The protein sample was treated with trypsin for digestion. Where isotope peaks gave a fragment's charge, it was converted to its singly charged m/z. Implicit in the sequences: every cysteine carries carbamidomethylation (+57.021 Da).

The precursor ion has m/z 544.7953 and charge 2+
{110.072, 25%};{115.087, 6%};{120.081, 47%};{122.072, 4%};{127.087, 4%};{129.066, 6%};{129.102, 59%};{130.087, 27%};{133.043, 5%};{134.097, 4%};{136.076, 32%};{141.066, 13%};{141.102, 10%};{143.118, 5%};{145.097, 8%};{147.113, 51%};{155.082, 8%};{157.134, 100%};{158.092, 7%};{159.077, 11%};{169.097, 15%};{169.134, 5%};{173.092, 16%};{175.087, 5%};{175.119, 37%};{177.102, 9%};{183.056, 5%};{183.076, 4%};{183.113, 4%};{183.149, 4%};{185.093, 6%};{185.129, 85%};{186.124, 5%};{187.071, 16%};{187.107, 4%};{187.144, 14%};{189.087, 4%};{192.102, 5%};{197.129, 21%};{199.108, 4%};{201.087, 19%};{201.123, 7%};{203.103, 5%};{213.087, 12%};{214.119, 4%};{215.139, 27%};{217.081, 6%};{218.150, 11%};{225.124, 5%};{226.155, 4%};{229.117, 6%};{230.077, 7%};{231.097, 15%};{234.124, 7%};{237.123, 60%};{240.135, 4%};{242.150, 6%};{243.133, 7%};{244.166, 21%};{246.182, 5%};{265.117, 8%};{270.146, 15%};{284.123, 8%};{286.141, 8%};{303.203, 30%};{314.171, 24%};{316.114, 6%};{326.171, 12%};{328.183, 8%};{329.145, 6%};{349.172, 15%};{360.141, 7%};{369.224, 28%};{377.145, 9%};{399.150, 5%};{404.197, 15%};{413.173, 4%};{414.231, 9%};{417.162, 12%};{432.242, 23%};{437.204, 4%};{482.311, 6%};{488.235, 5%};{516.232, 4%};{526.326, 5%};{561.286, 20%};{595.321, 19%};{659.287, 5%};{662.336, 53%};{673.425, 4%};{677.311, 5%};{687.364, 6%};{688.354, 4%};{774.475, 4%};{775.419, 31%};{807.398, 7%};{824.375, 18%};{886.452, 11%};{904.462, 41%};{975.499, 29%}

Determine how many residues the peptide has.
10 residues.

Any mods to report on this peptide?
Modifications to report: none.

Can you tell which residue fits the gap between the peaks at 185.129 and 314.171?
A difference of 129.042 is observed; it matches glutamate (E), residue mass 129.043.

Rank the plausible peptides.
  LAEITEEGVK, probability 99%

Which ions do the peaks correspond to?
y_1-H2O: 129.102
y_1-NH3: 130.087
y_1: 147.113
a_2: 157.134
b_2: 185.129
y_2: 246.182
int(EGV): 286.141
y_3: 303.203
b_3: 314.171
int(EEG): 316.114
int(TEE): 360.141
y_4-H2O: 414.231
int(TEEG): 417.162
y_4: 432.242
y_5: 561.286
y_6: 662.336
y_7: 775.419
y_8-H2O: 886.452
y_8: 904.462
y_9: 975.499

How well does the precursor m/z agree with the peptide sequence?
Taking 544.7953 as the calculated m/z, the error equals -0.1 ppm.

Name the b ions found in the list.
b2 and b3.

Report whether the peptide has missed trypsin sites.
None were missed.

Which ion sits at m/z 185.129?
The m/z 185.129 peak is b_2, meaning the first 2 residues (LA), charge 1+.